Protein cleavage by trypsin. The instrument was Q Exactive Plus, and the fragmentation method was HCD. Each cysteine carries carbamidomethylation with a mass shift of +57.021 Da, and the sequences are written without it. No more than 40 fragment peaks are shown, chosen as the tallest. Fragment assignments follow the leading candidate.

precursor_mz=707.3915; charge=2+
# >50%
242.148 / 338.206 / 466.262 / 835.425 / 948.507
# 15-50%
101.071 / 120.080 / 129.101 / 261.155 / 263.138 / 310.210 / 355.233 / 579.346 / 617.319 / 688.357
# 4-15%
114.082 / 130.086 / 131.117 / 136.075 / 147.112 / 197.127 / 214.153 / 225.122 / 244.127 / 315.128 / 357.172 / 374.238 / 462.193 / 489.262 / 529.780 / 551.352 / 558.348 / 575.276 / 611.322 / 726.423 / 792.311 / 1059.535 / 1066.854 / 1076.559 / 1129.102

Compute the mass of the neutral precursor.
Taking the proton mass 1.00728 off the m/z and then multiplying by 2 gives 1412.768 Da.

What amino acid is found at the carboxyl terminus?
K (lysine).

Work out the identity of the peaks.
147.112 -> y1 +K, 261.155 -> y2 +N, 374.238 -> y3 +L, 489.262 -> y4 +D, 617.319 -> y5 +Q, 688.357 -> y6 +A, 835.425 -> y7 +F, 948.507 -> y8 +I, 1076.559 -> y9 +Q, 225.122 -> b2 +(-17.03)-QL, 338.206 -> b3 +L, 466.262 -> b4 +Q, 579.346 -> b5 +I, 726.423 -> b6 +F, 129.101 -> y1-H2O, 130.086 -> y1-NH3, 244.127 -> y2-NH3, 1059.535 -> y9-NH3, 529.780 -> y9-H2O²⁺, 197.127 -> a2, 310.210 -> a3, 551.352 -> a5, 214.153 -> int LQ-CO, 242.148 -> int LQ, 315.128 -> int AQD, 355.233 -> int LLQ, 357.172 -> int QDL, 462.193 -> int FAQD, 101.071 -> Imm-Q, 120.080 -> Imm-F

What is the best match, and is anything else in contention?
(-17.03)-QLLQIFAQDLNK
Posterior probability: 99%

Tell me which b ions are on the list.
b2, b3, b4, b5 and b6.

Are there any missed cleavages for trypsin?
It has none.

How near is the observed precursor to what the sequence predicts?
Compared with the calculated m/z (707.3905), the error amounts to +1.5 ppm.

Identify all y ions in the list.
y1, y2, y3, y4, y5, y6, y7, y8 and y9.